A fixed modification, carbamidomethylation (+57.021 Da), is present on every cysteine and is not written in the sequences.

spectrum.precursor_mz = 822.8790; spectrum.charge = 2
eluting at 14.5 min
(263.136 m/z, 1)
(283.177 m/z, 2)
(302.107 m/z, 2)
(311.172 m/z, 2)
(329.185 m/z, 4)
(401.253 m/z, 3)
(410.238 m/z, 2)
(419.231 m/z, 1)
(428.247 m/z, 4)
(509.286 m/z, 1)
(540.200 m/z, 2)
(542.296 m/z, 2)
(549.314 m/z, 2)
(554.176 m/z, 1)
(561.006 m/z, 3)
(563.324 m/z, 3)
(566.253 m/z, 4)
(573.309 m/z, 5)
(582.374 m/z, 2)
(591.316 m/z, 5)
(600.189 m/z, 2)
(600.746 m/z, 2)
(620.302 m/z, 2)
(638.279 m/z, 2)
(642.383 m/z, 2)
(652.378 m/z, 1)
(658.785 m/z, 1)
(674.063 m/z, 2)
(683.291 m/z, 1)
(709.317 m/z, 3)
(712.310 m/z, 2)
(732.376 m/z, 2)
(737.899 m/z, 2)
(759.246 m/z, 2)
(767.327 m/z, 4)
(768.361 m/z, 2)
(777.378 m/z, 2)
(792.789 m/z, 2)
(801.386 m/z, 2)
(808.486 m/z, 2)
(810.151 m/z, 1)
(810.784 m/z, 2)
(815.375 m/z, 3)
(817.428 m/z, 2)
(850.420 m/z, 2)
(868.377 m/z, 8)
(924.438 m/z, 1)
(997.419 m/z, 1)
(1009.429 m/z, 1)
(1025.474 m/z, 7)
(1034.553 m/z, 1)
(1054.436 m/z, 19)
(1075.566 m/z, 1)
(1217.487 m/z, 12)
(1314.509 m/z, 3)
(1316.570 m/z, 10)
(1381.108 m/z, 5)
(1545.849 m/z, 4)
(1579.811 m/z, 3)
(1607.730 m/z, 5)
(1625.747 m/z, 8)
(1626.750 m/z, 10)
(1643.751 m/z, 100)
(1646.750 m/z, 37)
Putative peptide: GGTIVYGETEETCTK
Certainty: 0.99
Modifications: only the fixed ones
Calculated mass: 1643.7349 Da
Matched intensity: 24%
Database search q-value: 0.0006
Precursor neutral mass: 1643.743 Da
Interpreted peaks:
ion	m/z
b4-H2O	311.17
b4	329.19
b5-H2O	410.24
b5	428.25
b6-H2O	573.31
b6	591.32
y10-NH3²⁺	600.75
y5	638.28
y11²⁺	658.79
y6	767.33
b8	777.38
y7	868.38
y8	997.42
y9	1054.44
y10	1217.49
y11	1316.57

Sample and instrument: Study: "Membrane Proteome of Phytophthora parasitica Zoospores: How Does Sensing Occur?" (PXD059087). Sample species: Phytophthora nicotianae. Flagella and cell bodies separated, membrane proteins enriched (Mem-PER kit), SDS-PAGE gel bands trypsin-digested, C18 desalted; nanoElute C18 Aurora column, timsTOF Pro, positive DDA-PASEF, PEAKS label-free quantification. Conditions of this sample: material: zoospore cell body membrane fraction; time: zoospore stage; medium: V8 liquid medium, then 2% water agar for 7 days, zoospores released in water; extract: membrane-enriched (Mem-PER), SDS-PAGE gel band in-gel tryptic digest. Protease: trypsin. The mass spectrometer used for acquisition was timsTOF Pro.